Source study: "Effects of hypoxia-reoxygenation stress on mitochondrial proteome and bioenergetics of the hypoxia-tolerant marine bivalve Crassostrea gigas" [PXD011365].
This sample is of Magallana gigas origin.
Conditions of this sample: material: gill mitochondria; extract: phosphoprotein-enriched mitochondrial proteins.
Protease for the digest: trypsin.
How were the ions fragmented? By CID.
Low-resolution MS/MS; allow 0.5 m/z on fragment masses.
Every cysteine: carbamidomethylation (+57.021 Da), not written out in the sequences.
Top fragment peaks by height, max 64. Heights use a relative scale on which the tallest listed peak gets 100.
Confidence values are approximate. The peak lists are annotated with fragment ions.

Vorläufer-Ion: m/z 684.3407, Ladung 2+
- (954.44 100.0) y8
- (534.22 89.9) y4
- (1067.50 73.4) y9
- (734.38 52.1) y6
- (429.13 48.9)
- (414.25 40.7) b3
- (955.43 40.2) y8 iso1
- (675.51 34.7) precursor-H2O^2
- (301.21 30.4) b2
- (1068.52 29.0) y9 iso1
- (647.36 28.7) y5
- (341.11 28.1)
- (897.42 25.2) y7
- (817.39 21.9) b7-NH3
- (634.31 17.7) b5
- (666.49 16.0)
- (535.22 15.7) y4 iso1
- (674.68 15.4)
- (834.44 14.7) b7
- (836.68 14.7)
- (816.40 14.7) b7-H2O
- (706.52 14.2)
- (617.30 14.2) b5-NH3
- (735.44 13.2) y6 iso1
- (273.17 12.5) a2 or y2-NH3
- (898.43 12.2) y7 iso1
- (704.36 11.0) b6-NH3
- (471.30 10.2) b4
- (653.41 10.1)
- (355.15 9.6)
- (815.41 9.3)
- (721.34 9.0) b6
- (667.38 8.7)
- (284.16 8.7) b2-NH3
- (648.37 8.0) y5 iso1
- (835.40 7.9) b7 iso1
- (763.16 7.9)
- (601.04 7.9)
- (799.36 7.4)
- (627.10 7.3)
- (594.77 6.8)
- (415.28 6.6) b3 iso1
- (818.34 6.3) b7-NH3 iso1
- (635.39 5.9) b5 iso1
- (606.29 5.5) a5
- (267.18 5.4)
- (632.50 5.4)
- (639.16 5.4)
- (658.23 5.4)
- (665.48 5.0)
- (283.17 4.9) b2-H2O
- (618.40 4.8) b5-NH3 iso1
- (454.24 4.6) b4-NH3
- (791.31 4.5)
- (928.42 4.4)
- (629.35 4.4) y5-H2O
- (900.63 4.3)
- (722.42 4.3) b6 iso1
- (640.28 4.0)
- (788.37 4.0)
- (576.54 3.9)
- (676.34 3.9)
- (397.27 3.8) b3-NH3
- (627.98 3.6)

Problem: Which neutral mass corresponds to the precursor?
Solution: 1366.667 Da [(m/z − 1.00728) × 2].

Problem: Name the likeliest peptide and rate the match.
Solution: {"NWLGYSLPFDR": "confident"}

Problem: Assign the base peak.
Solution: mz=954.44; ion=y8; description=the last 8 residues (GYSLPFDR), charge 1+

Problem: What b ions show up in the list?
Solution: b2, b3, b4, b5, b6 and b7.